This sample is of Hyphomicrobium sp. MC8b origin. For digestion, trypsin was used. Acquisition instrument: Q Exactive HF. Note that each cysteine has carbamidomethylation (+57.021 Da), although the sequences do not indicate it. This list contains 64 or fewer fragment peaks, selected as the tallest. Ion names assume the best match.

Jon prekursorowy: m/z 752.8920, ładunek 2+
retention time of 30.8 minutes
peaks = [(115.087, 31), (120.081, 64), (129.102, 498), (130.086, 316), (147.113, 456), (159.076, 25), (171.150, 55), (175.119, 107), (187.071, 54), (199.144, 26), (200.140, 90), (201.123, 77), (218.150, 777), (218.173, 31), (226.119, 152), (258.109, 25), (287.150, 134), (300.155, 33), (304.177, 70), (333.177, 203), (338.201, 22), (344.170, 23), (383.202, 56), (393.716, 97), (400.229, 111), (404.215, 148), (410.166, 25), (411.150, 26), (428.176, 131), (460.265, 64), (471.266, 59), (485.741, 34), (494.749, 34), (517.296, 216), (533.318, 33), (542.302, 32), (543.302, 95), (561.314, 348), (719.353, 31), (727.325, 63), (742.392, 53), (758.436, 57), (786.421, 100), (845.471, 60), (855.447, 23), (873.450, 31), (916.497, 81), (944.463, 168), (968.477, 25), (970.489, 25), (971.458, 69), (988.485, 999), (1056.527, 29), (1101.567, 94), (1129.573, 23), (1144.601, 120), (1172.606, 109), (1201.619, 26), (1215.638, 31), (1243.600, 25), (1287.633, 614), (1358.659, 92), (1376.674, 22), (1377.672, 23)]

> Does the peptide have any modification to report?
Negative.

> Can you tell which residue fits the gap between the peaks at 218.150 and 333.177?
The gap amounts to 115.027; the matching residue is aspartate (D) at residue mass 115.027.

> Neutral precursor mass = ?
(m/z − 1.00728) × 2 = 1503.769 Da.

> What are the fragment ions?
120.081 -> immonium F | 129.102 -> y1-18 | 130.086 -> y1-17 | 147.113 -> y1 | 159.076 -> internal-AD-28 | 187.071 -> internal-AD | 200.140 -> y2-18 | 201.123 -> y2-17 | 218.150 -> y2 | 226.119 -> internal-PQ | 258.109 -> internal-ADA | 287.150 -> b2-17 | 300.155 -> internal-DIA | 304.177 -> b2 | 333.177 -> y3 | 344.170 -> b3-17 | 393.716 -> b7^2 | 404.215 -> y4 | 428.176 -> internal-PQSD | 460.265 -> b4 | 485.741 -> b9-18^2 | 494.749 -> b9^2 | 517.296 -> y5 | 533.318 -> a5 | 543.302 -> b5-18 | 561.314 -> b5 | 719.353 -> y7 | 758.436 -> a7 | 786.421 -> b7 | 855.447 -> b8-18 | 873.450 -> b8 | 944.463 -> y9 | 971.458 -> b9-17 | 988.485 -> b9 | 1101.567 -> b10 | 1172.606 -> b11 | 1201.619 -> y12 | 1287.633 -> b12 | 1358.659 -> b13

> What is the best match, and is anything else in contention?
FRGVTPQSDIADAK
ID confidence: 0.99
Lower-ranked matches: none in contention

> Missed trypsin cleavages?
missed=1; after R2.

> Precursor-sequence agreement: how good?
Error +0.9 ppm vs. calculated m/z 752.8914.

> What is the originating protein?
DNA-directed RNA polymerase subunit beta (rpoB, A0A1I7NCW8, Hyphomicrobium facile), residues 253 to 266; it is shared, with other genes numbering 1.

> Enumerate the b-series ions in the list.
b2, b4, b5, b7, b8, b9, b10, b11, b12 and b13.